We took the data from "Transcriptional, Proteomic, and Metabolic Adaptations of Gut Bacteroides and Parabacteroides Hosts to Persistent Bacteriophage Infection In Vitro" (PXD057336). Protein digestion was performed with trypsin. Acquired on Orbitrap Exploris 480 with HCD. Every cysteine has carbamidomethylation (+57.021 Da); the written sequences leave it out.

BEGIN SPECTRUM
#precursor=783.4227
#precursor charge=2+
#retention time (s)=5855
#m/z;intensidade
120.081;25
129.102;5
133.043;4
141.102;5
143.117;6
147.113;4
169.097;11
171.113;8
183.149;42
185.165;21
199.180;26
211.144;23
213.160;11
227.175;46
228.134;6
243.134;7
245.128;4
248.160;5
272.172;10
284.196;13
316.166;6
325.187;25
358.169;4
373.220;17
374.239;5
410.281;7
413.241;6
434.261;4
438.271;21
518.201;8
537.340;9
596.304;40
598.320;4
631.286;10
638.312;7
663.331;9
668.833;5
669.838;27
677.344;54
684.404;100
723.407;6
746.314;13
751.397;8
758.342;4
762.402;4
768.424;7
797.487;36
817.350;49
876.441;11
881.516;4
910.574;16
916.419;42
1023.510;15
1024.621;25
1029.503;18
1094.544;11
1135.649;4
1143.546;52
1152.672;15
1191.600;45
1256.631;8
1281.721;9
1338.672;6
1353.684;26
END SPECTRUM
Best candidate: LVPINLVADICGN[Ammonia-loss]GK, leaning, 65%
Peak annotations:
- 129.102: y1-H2O
- 133.043: imm(C(cam))
- 147.113: y1
- 185.165: a2
- 213.160: b2
- 284.196: LVA internal
- 325.187: PIN internal
- 358.169: y4
- 438.271: PINL internal
- 518.201: y5
- 537.340: b5
- 631.286: y6
- 668.833: y13-NH3 2+
- 677.344: y13 2+
- 746.314: y7
- 817.350: y8
- 916.419: y9
- 1029.503: y10
- 1143.546: y11
- 1256.631: y12
- 1353.684: y13